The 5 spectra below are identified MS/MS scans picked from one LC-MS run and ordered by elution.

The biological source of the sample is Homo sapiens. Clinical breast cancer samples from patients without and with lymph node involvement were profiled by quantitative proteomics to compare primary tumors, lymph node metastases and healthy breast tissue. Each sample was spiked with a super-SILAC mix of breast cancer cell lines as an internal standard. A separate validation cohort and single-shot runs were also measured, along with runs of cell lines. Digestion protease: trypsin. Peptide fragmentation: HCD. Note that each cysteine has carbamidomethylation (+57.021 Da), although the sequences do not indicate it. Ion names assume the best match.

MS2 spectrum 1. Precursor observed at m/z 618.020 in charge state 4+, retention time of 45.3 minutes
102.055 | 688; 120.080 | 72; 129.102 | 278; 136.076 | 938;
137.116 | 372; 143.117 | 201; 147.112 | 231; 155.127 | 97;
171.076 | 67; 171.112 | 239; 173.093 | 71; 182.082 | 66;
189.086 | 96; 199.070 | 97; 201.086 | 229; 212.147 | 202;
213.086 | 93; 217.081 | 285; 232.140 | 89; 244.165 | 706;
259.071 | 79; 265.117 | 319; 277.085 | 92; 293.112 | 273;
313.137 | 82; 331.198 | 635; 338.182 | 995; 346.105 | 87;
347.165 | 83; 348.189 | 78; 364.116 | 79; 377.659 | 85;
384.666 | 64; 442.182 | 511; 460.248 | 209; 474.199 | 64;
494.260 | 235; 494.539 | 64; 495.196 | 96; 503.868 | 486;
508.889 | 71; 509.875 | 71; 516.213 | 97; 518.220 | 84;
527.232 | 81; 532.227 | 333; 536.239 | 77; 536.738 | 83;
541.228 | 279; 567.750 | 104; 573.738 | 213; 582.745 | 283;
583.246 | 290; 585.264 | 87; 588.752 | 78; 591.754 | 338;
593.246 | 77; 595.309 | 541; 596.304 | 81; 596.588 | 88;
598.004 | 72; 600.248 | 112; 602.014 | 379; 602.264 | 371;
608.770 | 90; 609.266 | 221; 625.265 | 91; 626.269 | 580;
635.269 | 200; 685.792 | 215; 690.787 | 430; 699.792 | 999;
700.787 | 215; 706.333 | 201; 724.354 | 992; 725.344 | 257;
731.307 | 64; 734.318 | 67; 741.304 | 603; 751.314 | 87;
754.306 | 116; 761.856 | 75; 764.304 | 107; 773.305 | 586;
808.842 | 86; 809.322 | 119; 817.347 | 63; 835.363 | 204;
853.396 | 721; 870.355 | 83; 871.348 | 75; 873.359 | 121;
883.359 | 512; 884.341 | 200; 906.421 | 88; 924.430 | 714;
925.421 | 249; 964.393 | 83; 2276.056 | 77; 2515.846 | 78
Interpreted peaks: 102.055: imm. E; 129.102: y1-H2O; 136.076: imm. Y; 147.112: y1; 171.076: internal TS-H2O; 173.093: internal AE-CO; 189.086: internal TS; 199.070: internal SE-H2O; 201.086: internal AE; 217.081: internal SE; 244.165: y2; 265.117: internal TY; 277.085: internal EM[Oxidation]; 313.137: b5 2+; 331.198: y3; 346.105: internal SEM[Oxidation]-H2O; 364.116: internal SEM[Oxidation]; 377.659: b6 2+; 442.182: b7 2+; 494.260: y4; 527.232: y9-H2O 2+; 532.227: b9-H2O 2+; 536.239: y9 2+; 536.738: y9 2+ iso1; 541.228: b9 2+; 582.745: b10-H2O 2+; 583.246: b10-NH3 2+; 591.754: b10 2+; 595.309: y5; 602.014: parent-CH4SO 4+; 602.264: parent-CH4SO 4+ iso1; 625.265: b5; 626.269: b11-H2O 2+; 635.269: b11 2+; 685.792: y12-H2O 2+; 690.787: b12-H2O 2+; 699.792: b12 2+; 706.333: y6-H2O; 724.354: y6; 754.306: b6; 764.304: b13-H2O 2+; 773.305: b13 2+; 808.842: b14 2+; 853.396: y7; 873.359: b15 2+; 883.359: b7; 906.421: y8-H2O; 924.430: y8
Sequences that fit:
1. DSREHEEPTTSEM[Oxidation]AEETYSPK: very likely
Organism: Homo sapiens; Stretches of unproven order: D1-H5, P8-T9

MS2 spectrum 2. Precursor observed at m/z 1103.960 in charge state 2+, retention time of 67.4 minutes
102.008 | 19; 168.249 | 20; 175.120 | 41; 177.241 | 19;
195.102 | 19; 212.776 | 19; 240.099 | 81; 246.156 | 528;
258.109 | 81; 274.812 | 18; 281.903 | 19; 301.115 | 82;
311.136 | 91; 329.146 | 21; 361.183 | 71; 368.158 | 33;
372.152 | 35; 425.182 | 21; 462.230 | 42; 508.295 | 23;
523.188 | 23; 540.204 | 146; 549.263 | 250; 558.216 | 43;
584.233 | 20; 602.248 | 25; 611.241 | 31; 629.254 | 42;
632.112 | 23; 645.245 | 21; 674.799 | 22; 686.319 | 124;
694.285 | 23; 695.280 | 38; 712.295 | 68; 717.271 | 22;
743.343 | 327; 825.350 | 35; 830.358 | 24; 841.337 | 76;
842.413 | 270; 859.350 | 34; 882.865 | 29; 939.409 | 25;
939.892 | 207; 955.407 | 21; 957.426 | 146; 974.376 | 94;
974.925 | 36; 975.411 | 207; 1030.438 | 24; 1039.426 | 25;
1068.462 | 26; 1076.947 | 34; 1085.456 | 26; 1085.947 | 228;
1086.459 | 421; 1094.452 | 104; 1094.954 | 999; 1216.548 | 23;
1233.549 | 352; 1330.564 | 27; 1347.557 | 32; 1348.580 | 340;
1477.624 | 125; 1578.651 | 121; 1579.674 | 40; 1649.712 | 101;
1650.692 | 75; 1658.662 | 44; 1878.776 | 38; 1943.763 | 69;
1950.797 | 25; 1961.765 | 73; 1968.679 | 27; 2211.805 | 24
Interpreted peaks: 175.120: y1; 240.099: b2-H2O; 246.156: y2; 258.109: b2; 301.115: internal AGGD; 311.136: b3-H2O; 329.146: b3; 361.183: y3; 368.158: b4-H2O; 425.182: b5-H2O; 462.230: y4; 540.204: b6-H2O; 549.263: y5; 558.216: b6; 611.241: b7-H2O; 629.254: b7; 674.799: y12 2+; 686.319: y6; 712.295: b8-H2O; 743.343: y7; 825.350: y15 2+; 841.337: b9-H2O; 842.413: y8; 859.350: b9; 882.865: y16 2+; 939.892: y18 2+; 957.426: y9; 974.376: b10; 975.411: y19 2+; 1030.438: y20-H2O 2+; 1039.426: y20 2+; 1068.462: y10-H2O; 1094.954: parent-H2O 2+; 1233.549: y11; 1330.564: y12-H2O; 1348.580: y12; 1477.624: y13; 1578.651: y14; 1649.712: y15; 1658.662: b16; 1878.776: y18; 1943.763: b19-H2O; 1961.765: b19
Sequences that fit:
1. EQAGGDATEN[Deamidated]FEDVGHSTDAR: near certain
Organism: Homo sapiens; Stretches of unproven order: F11-E12

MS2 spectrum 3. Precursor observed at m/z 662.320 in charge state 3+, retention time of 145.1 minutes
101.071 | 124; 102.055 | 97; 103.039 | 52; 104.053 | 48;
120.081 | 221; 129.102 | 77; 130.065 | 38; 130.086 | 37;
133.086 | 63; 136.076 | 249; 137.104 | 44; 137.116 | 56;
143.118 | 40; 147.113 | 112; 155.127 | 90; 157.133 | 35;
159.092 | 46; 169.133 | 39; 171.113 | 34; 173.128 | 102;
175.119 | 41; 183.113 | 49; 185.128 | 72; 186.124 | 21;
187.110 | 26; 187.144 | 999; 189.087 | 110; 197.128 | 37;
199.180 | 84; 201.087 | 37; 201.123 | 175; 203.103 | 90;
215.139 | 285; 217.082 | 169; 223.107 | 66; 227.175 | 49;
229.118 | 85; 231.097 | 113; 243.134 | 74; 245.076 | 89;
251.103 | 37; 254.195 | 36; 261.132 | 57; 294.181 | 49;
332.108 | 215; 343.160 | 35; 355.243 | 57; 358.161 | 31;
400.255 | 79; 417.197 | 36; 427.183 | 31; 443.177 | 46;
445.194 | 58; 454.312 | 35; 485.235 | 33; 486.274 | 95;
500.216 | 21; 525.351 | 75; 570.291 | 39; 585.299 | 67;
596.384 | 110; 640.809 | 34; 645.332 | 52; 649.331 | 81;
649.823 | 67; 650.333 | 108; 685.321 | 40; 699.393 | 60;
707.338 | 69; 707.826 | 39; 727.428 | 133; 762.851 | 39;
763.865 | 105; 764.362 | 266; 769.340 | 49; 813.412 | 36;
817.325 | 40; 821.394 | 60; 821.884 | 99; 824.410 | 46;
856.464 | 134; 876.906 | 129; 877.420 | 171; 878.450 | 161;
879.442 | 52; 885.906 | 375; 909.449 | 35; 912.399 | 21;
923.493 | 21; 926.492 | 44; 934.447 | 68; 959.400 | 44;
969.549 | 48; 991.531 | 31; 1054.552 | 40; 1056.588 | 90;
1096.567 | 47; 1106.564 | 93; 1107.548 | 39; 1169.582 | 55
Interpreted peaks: 101.071: imm. Q; 102.055: imm. E; 120.081: imm. F; 129.102: y1-H2O; 130.086: y1-NH3; 147.113: y1; 187.144: a2; 197.128: b2-H2O; 215.139: b2; 294.181: y2; 343.160: y5 2+; 358.161: internal IED; 570.291: y4; 585.299: y9 2+; 640.809: y10-H2O 2+; 649.823: y10 2+; 685.321: y5; 707.338: y11 2+; 763.865: y12 2+; 813.412: y6; 821.394: y13 2+; 876.906: y14-H2O 2+; 885.906: y14 2+; 926.492: y7; 1054.552: y8; 1169.582: y9
Sequences that fit:
1. TIEDLDEN[Deamidated]QLKDEFFK: very likely
2. TIEDLDENQ[Deamidated]LKDEFFK: long shot
Organism: Homo sapiens; Stretches of unproven order: T1-I2, E13-F14

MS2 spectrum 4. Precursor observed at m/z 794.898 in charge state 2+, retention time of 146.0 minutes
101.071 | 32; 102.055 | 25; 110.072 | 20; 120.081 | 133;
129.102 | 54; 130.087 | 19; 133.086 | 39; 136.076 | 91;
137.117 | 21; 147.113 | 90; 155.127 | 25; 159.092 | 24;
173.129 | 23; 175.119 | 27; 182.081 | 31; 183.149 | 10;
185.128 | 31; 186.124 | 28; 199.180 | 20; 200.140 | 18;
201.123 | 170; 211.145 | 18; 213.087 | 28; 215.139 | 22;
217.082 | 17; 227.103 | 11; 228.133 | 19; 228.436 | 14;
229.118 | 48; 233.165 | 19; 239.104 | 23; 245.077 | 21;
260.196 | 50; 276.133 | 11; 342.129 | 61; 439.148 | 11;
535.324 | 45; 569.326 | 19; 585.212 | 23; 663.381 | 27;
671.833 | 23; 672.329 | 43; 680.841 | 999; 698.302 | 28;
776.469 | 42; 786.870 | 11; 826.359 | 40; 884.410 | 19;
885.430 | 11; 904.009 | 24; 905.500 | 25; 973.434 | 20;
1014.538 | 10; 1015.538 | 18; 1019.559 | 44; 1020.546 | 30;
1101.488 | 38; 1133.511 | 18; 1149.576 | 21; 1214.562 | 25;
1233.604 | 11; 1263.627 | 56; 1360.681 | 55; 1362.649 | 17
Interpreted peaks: 101.071: imm. Q; 102.055: imm. E; 120.081: imm. F; 129.102: y1-H2O; 130.087: y1-NH3; 147.113: y1; 183.149: internal IP-CO; 201.123: a2; 211.145: internal IP; 217.082: internal EN[Deamidated]-CO; 229.118: b2; 245.077: internal EN[Deamidated]; 260.196: y2; 276.133: internal QF; 535.324: y4; 585.212: internal PNEN[Deamidated]E; 663.381: y5; 671.833: y11-H2O 2+; 672.329: y11-NH3 2+; 680.841: y11 2+; 698.302: internal PNEN[Deamidated]EL; 776.469: y6; 905.500: y7; 1020.546: y8; 1149.576: y9; 1263.627: y10; 1360.681: y11
Sequences that fit:
1. DIPNEN[Deamidated]ELQFQIK: very likely
2. DIPN[Deamidated]ENELQFQIK: long shot
Organism: Homo sapiens; Stretches of unproven order: D1-I2, F10-Q11

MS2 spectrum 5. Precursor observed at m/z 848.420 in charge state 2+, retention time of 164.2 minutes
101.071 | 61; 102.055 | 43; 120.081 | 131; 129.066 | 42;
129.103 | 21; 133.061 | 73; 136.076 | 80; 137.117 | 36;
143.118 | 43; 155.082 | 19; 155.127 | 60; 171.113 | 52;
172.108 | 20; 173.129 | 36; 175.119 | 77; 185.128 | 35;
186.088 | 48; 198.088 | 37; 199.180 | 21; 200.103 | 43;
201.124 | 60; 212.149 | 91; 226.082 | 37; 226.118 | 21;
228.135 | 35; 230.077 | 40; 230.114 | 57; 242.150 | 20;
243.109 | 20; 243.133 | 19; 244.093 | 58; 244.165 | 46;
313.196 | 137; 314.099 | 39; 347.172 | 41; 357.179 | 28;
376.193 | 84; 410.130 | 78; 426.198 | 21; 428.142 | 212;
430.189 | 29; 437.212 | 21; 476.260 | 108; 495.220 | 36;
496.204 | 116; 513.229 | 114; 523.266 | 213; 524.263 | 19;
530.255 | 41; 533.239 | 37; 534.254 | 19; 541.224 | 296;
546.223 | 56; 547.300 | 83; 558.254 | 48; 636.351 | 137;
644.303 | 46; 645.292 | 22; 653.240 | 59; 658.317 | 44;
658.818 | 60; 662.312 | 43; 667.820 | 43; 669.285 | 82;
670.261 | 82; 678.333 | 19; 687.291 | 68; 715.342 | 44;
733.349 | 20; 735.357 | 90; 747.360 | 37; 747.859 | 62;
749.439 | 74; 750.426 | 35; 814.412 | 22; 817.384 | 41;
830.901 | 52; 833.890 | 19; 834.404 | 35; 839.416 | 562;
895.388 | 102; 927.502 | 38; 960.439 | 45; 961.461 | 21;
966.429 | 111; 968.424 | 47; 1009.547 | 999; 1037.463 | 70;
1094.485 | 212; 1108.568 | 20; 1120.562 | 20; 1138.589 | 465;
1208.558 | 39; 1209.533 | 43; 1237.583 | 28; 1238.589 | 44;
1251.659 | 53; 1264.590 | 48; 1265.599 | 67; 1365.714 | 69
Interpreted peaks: 101.071: a1; 102.055: imm. E; 120.081: imm. F; 136.076: imm. Y; 175.119: y1; 226.082: b2-H2O; 228.135: internal NI; 243.133: internal IE; 244.093: b2; 314.099: b3-NH3; 357.179: internal NIE; 376.193: y3; 428.142: b4-NH3; 523.266: y4; 530.255: a5; 541.224: b5-NH3; 558.254: b5; 636.351: y5; 669.285: b6-H2O; 670.261: b6-NH3; 687.291: b6; 749.439: y6; 839.416: parent-H2O 2+; 1009.547: y8; 1120.562: y9-H2O; 1138.589: y9; 1251.659: y10; 1365.714: y11
Sequences that fit:
1. QN[Deamidated]SNIEPYLIFSNR: near certain
Organism: Homo sapiens; Stretches of unproven order: Q1-N2, P7-Y8, S12-N13